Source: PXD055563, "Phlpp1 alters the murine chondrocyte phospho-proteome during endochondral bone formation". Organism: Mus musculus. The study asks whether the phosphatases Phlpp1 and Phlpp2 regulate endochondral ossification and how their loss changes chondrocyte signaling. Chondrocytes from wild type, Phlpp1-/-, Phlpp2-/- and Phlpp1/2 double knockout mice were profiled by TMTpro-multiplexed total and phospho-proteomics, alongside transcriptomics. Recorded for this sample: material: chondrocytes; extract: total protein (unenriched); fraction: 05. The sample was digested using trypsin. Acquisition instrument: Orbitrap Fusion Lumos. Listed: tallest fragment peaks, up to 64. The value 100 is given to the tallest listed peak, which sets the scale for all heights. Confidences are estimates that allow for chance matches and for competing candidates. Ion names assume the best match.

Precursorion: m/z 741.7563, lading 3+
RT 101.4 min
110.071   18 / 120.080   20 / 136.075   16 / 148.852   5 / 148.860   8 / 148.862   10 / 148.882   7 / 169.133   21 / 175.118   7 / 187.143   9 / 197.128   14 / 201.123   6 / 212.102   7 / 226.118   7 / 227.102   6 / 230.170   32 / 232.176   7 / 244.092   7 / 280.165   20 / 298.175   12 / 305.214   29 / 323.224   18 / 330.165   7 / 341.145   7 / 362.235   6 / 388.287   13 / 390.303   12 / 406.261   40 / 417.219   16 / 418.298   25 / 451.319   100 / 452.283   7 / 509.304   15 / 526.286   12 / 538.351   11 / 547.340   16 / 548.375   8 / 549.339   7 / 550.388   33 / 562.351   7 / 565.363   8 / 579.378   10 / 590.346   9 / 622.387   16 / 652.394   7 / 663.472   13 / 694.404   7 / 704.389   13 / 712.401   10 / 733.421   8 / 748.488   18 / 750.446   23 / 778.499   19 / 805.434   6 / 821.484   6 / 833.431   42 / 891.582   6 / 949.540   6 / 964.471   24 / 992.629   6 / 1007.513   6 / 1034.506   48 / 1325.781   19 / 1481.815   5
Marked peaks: 451.319 [y1 +K[TMTpro]], 550.388 [y2 +V], 663.472 [y3 +L], 778.499 [y4 +D], 891.582 [y5 +I], 992.629 [y6 +T], 406.261 [b1 +[TMTpro]-T], 590.346 [b3 +PS], 704.389 [b4 +N], 833.431 [b5 +E], 964.471 [b6 +M], 562.351 [a3], 805.434 [a5], 280.165 [internal PVT-H2O], 298.175 [internal PVT], 330.165 [internal TID], 526.286 [internal PVTID], 305.214 [cleaved tag]
Peptide matches:
- [TMTpro]-TPSNEMAPVTIDLVK[TMTpro]: 0.99
Modified residues: a TMTpro tag on the N-terminus and a TMTpro tag on K15
Theoretical neutral mass: 2222.2478 Da
Intensity explained: 41%
Bond coverage: 11 of 14
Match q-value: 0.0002
Protein: PAX3- and PAX7-binding protein 1 (Paxbp1, P58501)
Residues: 380-394
Species: Mus musculus